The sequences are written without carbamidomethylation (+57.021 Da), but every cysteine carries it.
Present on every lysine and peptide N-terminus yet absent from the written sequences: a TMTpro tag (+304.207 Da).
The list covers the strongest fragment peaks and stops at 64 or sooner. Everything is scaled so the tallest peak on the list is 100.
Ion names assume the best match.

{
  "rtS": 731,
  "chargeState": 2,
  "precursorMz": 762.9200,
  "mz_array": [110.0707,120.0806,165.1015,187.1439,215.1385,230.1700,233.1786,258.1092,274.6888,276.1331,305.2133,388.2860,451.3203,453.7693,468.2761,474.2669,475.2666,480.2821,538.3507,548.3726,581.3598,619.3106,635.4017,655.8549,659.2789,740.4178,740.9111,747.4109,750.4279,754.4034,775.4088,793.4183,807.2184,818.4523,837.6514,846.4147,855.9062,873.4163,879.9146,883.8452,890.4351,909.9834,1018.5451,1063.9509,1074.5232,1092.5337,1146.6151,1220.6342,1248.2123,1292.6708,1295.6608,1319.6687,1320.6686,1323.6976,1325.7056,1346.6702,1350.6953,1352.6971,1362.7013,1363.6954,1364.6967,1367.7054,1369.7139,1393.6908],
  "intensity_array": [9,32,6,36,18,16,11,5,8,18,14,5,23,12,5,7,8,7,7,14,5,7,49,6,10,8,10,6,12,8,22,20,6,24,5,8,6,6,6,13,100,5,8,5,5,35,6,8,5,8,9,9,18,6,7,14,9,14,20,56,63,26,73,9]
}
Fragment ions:
m/z 451.3203: y1 +K
m/z 538.3507: y2 +S
m/z 635.4017: y3 +P
m/z 1018.5451: y6 +DHM
m/z 890.4351: b5
m/z 1074.5232: b7 +PS
m/z 754.4034: parent-NH3++
m/z 110.0707: imm(H)
m/z 305.2133: whole tag
ID: TTDHMPSK (prob. 90%)
Modifications: only the fixed ones
Molecular formula: C53[13C]14H111N13[15N]4O20S
Calculated monoisotopic mass: 1523.8263 Da
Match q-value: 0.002
Taxon: Homo sapiens
Measured neutral mass: 1523.825 Da

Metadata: The sample was prepared from Homo sapiens. Experimental condition: run type: fraction series; material: spinal cord tissue; extract: high-pH reversed-phase peptide fraction; fraction: 28. The digest was prepared with trypsin. Instrument = Orbitrap Astral; fragmentation = HCD.